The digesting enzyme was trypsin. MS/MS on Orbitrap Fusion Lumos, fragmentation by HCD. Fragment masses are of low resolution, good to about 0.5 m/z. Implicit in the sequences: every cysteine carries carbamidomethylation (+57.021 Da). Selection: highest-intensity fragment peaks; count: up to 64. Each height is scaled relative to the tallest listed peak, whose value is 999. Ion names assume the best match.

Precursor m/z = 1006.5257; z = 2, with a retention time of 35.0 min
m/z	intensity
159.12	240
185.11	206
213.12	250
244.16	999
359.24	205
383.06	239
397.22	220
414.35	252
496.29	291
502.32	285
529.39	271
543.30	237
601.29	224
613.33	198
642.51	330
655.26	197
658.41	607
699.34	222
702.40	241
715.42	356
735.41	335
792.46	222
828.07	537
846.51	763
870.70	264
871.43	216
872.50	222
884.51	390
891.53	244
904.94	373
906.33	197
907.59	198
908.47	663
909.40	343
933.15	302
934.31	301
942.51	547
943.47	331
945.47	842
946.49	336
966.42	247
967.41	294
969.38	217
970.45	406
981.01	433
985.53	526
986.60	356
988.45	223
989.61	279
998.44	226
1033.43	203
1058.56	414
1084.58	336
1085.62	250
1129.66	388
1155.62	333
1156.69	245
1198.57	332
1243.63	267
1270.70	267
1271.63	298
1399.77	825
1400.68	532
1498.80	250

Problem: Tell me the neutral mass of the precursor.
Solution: 2011.037 Da, which is the difference m/z − 1.00728 multiplied by 2.

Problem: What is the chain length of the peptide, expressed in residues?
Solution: The peptide is 19 residues long.

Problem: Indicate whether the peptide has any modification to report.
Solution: No, none.

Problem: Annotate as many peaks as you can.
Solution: y4 502.32; y5 +V 601.29; y6 +G 658.41; y8 +NV 871.43; y9 +N 985.53; y10 +V 1084.58; y11 +A 1155.62; y12 +D 1270.70; y13 +E 1399.77; y14 +V 1498.80; b2 +VL 213.12; b6 613.33; y17-18^2+ 891.53; b5-18 496.29; a2 185.11; y9 isotope 986.60; y10 isotope 1085.62; y11 isotope 1156.69; y13 isotope 1400.68

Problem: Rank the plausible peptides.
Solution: VLEATVEDAVNNVGVNVNR
Reliability: 99%
Runners-up: none in contention

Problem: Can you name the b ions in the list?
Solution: b2 and b6.